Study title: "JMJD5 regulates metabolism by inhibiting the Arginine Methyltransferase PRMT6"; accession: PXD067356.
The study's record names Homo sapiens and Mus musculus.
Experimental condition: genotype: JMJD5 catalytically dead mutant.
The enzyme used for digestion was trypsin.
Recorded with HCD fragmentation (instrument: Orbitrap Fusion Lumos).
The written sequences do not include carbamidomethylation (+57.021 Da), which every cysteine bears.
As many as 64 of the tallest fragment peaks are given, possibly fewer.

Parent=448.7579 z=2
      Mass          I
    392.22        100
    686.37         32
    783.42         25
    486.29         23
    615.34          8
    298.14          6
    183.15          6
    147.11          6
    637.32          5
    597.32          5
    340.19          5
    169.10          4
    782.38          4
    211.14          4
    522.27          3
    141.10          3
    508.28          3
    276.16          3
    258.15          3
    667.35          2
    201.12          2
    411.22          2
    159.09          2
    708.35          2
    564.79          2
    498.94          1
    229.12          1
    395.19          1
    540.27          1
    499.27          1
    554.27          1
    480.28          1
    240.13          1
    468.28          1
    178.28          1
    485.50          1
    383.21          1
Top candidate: LPAEPLEK [99%]
Calculated mass: 895.5015 Da | Mass error: -0.3 ppm | Matched intensity: 90% | Bond coverage: 7 of 7 | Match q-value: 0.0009 | Protein: PMS1 protein homolog 1 (PMS1, P54277) | Position in protein: 767-774 | Taxon: Homo sapiens
Assigned peaks:
- 141.10: int(PA-CO)
- 147.11: y1
- 169.10: int(PA)
- 183.15: a2
- 211.14: b2
- 258.15: y2-H2O
- 276.16: y2
- 298.14: int(PAE)
- 340.19: int(EPL)
- 383.21: y7-H2O++
- 392.22: y7++
- 395.19: int(PAEP)
- 411.22: b4
- 468.28: y4-H2O
- 480.28: a5
- 486.29: y4
- 508.28: b5
- 597.32: y5-H2O
- 615.34: y5
- 637.32: int(PAEPLE)
- 686.37: y6
- 783.42: y7